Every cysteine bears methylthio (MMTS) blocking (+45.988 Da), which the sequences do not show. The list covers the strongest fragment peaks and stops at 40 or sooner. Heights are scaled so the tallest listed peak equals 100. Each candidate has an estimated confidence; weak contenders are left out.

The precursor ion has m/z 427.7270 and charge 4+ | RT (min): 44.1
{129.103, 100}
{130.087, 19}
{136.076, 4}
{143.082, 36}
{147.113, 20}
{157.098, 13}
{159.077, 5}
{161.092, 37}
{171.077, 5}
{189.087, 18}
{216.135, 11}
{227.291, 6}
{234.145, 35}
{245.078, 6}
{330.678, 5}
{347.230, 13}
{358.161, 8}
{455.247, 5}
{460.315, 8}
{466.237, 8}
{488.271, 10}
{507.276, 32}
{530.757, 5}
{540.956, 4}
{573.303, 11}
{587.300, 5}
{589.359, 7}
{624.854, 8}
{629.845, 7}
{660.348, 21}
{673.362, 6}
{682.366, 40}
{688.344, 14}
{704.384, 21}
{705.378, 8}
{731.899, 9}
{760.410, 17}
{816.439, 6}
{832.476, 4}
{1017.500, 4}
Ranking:
1) STGVDRPYKDELLSK (confident)
Formula: C74H122N20O26; Theoretical neutral mass: 1706.8839 Da; Error: -2.9 ppm; Share of listed intensity explained: 77%; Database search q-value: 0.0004; Order not shown by the fragments: R6-Y8
Peak assignments:
129.103 → y1-18
130.087 → y1-17
136.076 → imm Y
147.113 → y1
157.098 → int. GV
159.077 → int. TG
161.092 → a2
171.077 → b2-18
189.087 → b2
216.135 → y2-18
234.145 → y2
245.078 → int. DE
347.230 → y3
358.161 → int. DEL
455.247 → y11(3+)
460.315 → y4
488.271 → y12(3+)
507.276 → y13(3+)
540.956 → y14(3+)
589.359 → y5
624.854 → y10(2+)
673.362 → y11-18(2+)
682.366 → y11(2+)
704.384 → y6
731.899 → y12(2+)
760.410 → y13(2+)
832.476 → y7

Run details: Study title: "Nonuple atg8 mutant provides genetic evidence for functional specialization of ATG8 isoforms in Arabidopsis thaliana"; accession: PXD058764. Material from Arabidopsis thaliana was analysed. The sample: strain: Col-0; material: seedlings, 7-day-old; extract: streptavidin pull-down of biotinylated proteins, on-bead trypsin digest. Enzymatic digestion was performed using trypsin. Data were collected with HCD fragmentation on Orbitrap Exploris 480.